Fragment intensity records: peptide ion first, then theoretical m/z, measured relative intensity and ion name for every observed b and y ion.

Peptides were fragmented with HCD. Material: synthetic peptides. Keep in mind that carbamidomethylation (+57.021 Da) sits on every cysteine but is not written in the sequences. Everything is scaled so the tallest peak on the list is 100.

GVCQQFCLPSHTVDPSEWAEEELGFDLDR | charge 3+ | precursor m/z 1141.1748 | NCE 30
157.097 <6> (b(2))
175.119 <45> (y(1))
290.146 <5> (y(2))
317.128 <28> (b(3))
403.230 <46> (y(3))
445.186 <5> (b(4))
518.257 <27> (y(4))
573.245 <15> (b(5))
665.325 <20> (y(5))
720.313 <13> (b(6))
722.347 <100> (y(6))
835.431 <46> (y(7))
964.473 <49> (y(8))
993.428 <6> (b(8))
1093.516 <38> (y(9))
1215.048 <14> (y(21)^2)
1222.559 <50> (y(10))
1293.596 <46> (y(11))
1479.675 <22> (y(12))
1629.715 <7> (b(14))
1792.802 <13> (y(15))

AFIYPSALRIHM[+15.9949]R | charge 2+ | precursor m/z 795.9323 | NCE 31
175.119 <88> (y(1))
219.113 <90> (b(2))
332.197 <100> (b(3))
495.260 <19> (b(4))
548.806 <31> (y(9)^2)
630.338 <22> (y(10)^2)
1019.567 <14> (b(9))
1096.604 <22> (y(9))
1259.668 <10> (y(10))

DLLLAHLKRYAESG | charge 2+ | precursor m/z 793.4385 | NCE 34
163.071 <5> (y(2))
229.118 <97> (b(2))
342.202 <100> (b(3))
455.286 <23> (b(4))
526.324 <12> (b(5))
530.780 <41> (y(9)^2)
566.299 <33> (y(10)^2)
612.367 <5> (b(10)^2)
622.841 <36> (y(11)^2)
647.885 <14> (b(11)^2)
663.382 <16> (b(6))
679.383 <29> (y(12)^2)
682.315 <24> (y(6))
712.406 <24> (b(12)^2)
735.925 <20> (y(13)^2)
755.922 <7> (b(13)^2)
776.466 <9> (b(7))
810.410 <44> (y(7))
904.561 <3> (b(8))
923.495 <52> (y(8))
1060.553 <77> (y(9))
1131.591 <76> (y(10))
1244.675 <32> (y(11))
1357.759 <6> (y(12))

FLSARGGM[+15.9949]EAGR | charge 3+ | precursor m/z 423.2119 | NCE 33
175.119 <8> (y(1))
232.140 <2> (y(2))
261.160 <8> (b(2))
303.178 <16> (y(3))
348.192 <1> (b(3))
425.203 <1> (y(8)^2)
432.220 <4> (y(4))
460.722 <6> (y(9)^2)
483.229 <1> (b(9)^2)
504.238 <100> (y(10)^2)
560.780 <25> (y(11)^2)
579.255 <1> (y(5))
636.277 <1> (y(6))
693.298 <4> (y(7))

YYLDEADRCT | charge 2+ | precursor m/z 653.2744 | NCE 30
120.066 <2> (y(1))
280.096 <3> (y(2))
327.134 <63> (b(2))
436.197 <12> (y(3))
440.218 <4> (b(3))
490.211 <3> (y(8)^2)
551.224 <11> (y(4))
555.245 <4> (b(4))
571.743 <1> (y(9)^2)
622.261 <26> (y(5))
684.288 <1> (b(5))
751.304 <32> (y(6))
866.331 <75> (y(7))
979.415 <100> (y(8))
1026.453 <2> (b(8))
1142.478 <14> (y(9))

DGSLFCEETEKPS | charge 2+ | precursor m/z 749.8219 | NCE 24
106.050 <1> (y(1))
173.056 <3> (b(2))
203.103 <100> (y(2))
260.088 <34> (b(3))
331.198 <31> (y(3))
373.172 <15> (b(4))
460.240 <9> (y(4))
490.205 <3> (y(8)^2)
520.240 <15> (b(5))
561.288 <15> (y(5))
563.740 <11> (y(9)^2)
620.282 <7> (y(10)^2)
648.774 <1> (b(11)^2)
663.798 <3> (y(11)^2)
680.271 <5> (b(6))
690.330 <12> (y(6))
692.308 <1> (y(12)^2)
809.313 <5> (b(7))
819.373 <17> (y(7))
938.356 <8> (b(8))
979.404 <49> (y(8))
1039.404 <6> (b(9))
1126.472 <38> (y(9))
1168.446 <12> (b(10))
1239.556 <5> (y(10))
1296.541 <8> (b(11))

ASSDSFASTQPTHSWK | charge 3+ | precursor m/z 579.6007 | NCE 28
147.113 <27> (y(1))
159.076 <58> (b(2))
333.192 <7> (y(2))
361.135 <7> (b(4))
378.195 <14> (y(6)^2)
420.224 <8> (y(3))
492.749 <8> (y(8)^2)
536.265 <33> (y(9)^2)
557.283 <6> (y(4))
571.783 <56> (y(10)^2)
645.317 <42> (y(11)^2)
658.331 <9> (y(5))
688.833 <54> (y(12)^2)
746.347 <47> (y(13)^2)
755.383 <95> (y(6))
789.863 <100> (y(14)^2)
833.379 <43> (y(15)^2)
984.490 <13> (y(8))
1071.522 <21> (y(9))
1142.559 <8> (y(10))

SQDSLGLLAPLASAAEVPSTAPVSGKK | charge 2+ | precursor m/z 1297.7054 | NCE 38
147.113 <2> (y(1))
216.098 <16> (b(2))
275.208 <4> (y(2))
331.125 <22> (b(3))
332.229 <5> (y(3))
418.157 <7> (b(4))
419.261 <20> (y(4))
518.330 <3> (y(5))
531.241 <5> (b(5))
588.262 <8> (b(6))
615.382 <83> (y(6))
686.420 <17> (y(7))
701.346 <10> (b(7))
787.467 <9> (y(8))
814.430 <3> (b(8))
874.499 <5> (y(9))
885.468 <2> (b(9))
971.552 <100> (y(10))
1070.620 <16> (y(11))
1199.663 <5> (y(12))
1270.700 <8> (y(13))
1341.737 <5> (y(14))
1428.769 <7> (y(15))
1499.806 <4> (y(16))
1709.943 <13> (y(18))
1780.980 <3> (y(19))

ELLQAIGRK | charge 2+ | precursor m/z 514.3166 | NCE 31
147.113 <4> (y(1))
237.163 <1> (y(4)^2)
243.134 <73> (b(2))
272.682 <1> (y(5)^2)
303.214 <2> (y(2))
336.711 <15> (y(6)^2)
356.218 <11> (b(3))
360.235 <39> (y(3))
393.253 <64> (y(7)^2)
449.795 <19> (y(8)^2)
473.319 <42> (y(4))
484.277 <4> (b(4))
544.357 <100> (y(5))
555.314 <7> (b(5))
668.398 <1> (b(6))
672.415 <85> (y(6))
785.499 <47> (y(7))
881.520 <3> (b(8))
898.583 <1> (y(8))